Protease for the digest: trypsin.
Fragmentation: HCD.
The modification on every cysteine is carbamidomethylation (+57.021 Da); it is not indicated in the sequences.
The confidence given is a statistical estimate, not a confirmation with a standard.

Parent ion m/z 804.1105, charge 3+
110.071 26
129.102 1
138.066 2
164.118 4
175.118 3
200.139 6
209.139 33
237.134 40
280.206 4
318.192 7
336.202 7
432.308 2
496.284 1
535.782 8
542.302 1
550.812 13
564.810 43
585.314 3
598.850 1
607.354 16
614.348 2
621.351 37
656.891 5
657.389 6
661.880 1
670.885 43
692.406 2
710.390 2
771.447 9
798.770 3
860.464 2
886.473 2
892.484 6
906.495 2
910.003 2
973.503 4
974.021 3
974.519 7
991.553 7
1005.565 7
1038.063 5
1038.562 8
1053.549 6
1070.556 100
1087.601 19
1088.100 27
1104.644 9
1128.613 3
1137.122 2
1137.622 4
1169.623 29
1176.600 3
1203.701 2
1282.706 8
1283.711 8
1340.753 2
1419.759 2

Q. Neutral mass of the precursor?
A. The neutral mass is 2409.310 Da, from (m/z − 1.00728) × 3.

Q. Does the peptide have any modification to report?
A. Negative.

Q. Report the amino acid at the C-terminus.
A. Arginine [R].

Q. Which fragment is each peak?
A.
  110.071 imm H
  175.118 y1
  209.139 a2
  237.134 b2
  318.192 b3-H2O
  336.202 b3
  496.284 b9++
  535.782 y9++
  564.810 b10++
  585.314 y10++
  621.351 b11++
  661.880 b12-H2O++
  670.885 b12++
  692.406 b6
  710.390 y12++
  771.447 y6
  886.473 y7
  973.503 y8
  974.021 y17++
  974.519 b9-NH3
  991.553 b9
  1038.063 y18++
  1038.562 y18++ M+1
  1070.556 y9
  1087.601 y19++
  1088.100 y19++ M+1
  1128.613 b10
  1137.122 y20++
  1137.622 y20++ M+1
  1169.623 y10
  1282.706 y11
  1283.711 y11 M+1
  1340.753 b12
  1419.759 y12

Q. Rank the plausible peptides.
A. HVVKEVLGEHIVPSDQQQIVR
Probability: 99%
Other possibilities: none

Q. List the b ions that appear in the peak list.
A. b2, b3, b6, b9, b10, b11 and b12.

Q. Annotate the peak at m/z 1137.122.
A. m/z 1137.122 is y20++: the last 20 residues (VVKEVLGEHIVPSDQQQIVR), charge 2+.